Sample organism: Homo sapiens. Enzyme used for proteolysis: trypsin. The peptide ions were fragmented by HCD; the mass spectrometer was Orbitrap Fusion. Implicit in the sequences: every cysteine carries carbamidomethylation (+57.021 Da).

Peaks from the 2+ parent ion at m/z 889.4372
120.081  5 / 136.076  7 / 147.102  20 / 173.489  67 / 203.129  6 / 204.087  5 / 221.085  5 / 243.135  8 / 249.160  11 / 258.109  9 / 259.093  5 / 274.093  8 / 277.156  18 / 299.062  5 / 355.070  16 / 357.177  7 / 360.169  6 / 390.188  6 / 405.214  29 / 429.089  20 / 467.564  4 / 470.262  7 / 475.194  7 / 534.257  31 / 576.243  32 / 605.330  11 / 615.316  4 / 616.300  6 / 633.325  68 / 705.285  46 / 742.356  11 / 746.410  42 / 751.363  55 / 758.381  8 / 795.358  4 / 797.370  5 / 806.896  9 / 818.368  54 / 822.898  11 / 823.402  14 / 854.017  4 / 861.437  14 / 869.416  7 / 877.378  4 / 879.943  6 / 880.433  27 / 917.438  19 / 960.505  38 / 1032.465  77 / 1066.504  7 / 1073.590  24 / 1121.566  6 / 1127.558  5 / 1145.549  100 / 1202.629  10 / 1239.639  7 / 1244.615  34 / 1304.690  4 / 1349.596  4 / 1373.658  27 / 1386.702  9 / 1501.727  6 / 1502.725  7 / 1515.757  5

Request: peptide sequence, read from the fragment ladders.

From precursor m/z 889.4372 and charge 2+, the neutral mass comes to 1776.860 Da.

Take water plus a proton (19.018) as the start and read the y series from the C-terminus:
y 360.169: +341.151 = residues not identified by this step
y 475.194: +115.025 = D
y 576.243: +101.049 = T
y 705.285: +129.042 = E
y 818.368: +113.083 = L/I
y 917.438: +99.070 = V
y 1032.465: +115.027 = D
y 1145.549: +113.084 = L/I
y 1244.615: +99.066 = V
y 1373.658: +129.043 = E
y 1501.727: +128.069 = Q
Difference between MH+ and the last y ion: 276.14 = maybe L/I + Y; order not shown

From a start of one proton (1.007), the b ions read from the N-terminal end:
b2 277.156: +276.149 = maybe L/I + Y; order not shown
b3 405.214: +128.058 = Q
b4 534.257: +129.043 = E
b5 633.325: +99.068 = V
b6 746.410: +113.085 = L/I
b7 861.437: +115.027 = D
b8 960.505: +99.068 = V
b9 1073.590: +113.085 = L/I
b10 1202.629: +129.039 = E

The steps fix [276.149 Da]QEVLDVLETD[341.151 Da], where a mass stands for residues that they leave open. I and L are not distinguished.

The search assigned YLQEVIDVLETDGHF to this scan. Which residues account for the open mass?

276.149 Da is YL, whose residues add up to 276.147.
341.151 Da is GHF, whose residues add up to 341.149.
Its calculated mass is 1776.857 Da, and the precursor gives 1776.860.

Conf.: 0.99
Fragment matches: imm(F) 120.081 | imm(Y) 136.076 | internal LE 243.135 | a2 249.160 | internal QE 258.109 | b2 277.156 | internal QEV 357.177 | y3 360.169 | b3 405.214 | internal LQEV 470.262 | y4 475.194 | b4 534.257 | y5 576.243 | a5 605.330 | b5-H2O 615.316 | b5-NH3 616.300 | b5 633.325 | y6 705.285 | y13-H2O++ 742.356 | b6 746.410 | y13++ 751.363 | b14++ 806.896 | y7 818.368 | b7 861.437 | parent-H2O++ 880.433 | y8 917.438 | b8 960.505 | y9 1032.465 | b9 1073.590 | y10 1145.549 | b10 1202.629 | y11 1244.615 | y12 1373.658 | y13 1501.727 | y13 M+1 1502.725